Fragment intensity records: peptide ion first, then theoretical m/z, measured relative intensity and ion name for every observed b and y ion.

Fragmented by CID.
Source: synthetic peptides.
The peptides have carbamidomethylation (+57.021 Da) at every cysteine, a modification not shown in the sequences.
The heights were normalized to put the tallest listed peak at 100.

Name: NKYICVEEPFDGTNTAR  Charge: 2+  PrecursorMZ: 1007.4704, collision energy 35
347.204;1 y3
406.208;9 b3
441.209;1 y8^2
461.247;3 y4
519.293;14 b4
554.257;1 y10^2
562.294;1 y5
567.268;1 b9^2
618.778;1 y11^2
619.316;70 y6
668.312;1 y12^2
679.323;5 b5
698.316;1 b11^2
734.343;7 y7
748.328;1 y13^2
777.351;1 b13^2
778.392;18 b6
804.870;1 y14^2
834.372;1 b14^2
881.411;3 y8
884.896;1 b15^2
886.401;1 y15^2
907.434;19 b7
920.415;1 b16^2
950.449;6 y16^2
978.464;100 y9
1036.477;33 b8
1107.506;39 y10
1133.530;1 b9
1236.549;47 y11
1280.598;4 b10
1335.618;22 y12
1395.625;44 b11
1452.646;1 b12
1495.648;46 y13
1553.694;1 b13
1608.732;29 y14
1667.737;1 b14
1768.785;1 b15
1771.796;18 y15
1839.822;3 b16

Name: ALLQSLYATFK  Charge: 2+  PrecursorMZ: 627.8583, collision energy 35
185.128;5 b2
294.181;13 y2
298.213;15 b3
315.168;3 y5^2
395.229;26 y3
415.226;1 y7^2
426.271;13 b4
466.266;29 y4
479.256;5 y8^2
513.303;10 b5
535.798;100 y9^2
592.340;6 y10^2
742.413;23 y6
789.451;14 b7
829.445;79 y7
860.488;12 b8
957.504;54 y8
961.535;8 b9
1070.588;33 y9
1108.604;2 b10
1183.672;1 y10

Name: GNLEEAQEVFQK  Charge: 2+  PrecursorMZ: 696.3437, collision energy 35
275.171;9 y2
285.156;8 b3
389.708;1 y6^2
414.198;12 b4
422.240;100 y3
425.227;1 y7^2
489.748;1 y8^2
521.308;34 y4
543.241;11 b5
554.269;1 y9^2
610.812;24 y10^2
614.278;16 b6
650.351;35 y5
667.833;1 y11^2
742.337;13 b7
778.409;33 y6
849.446;38 y7
871.379;16 b8
970.448;63 b9
978.489;50 y8
1107.532;28 y9
1117.516;15 b10
1220.616;3 y10
1245.575;22 b11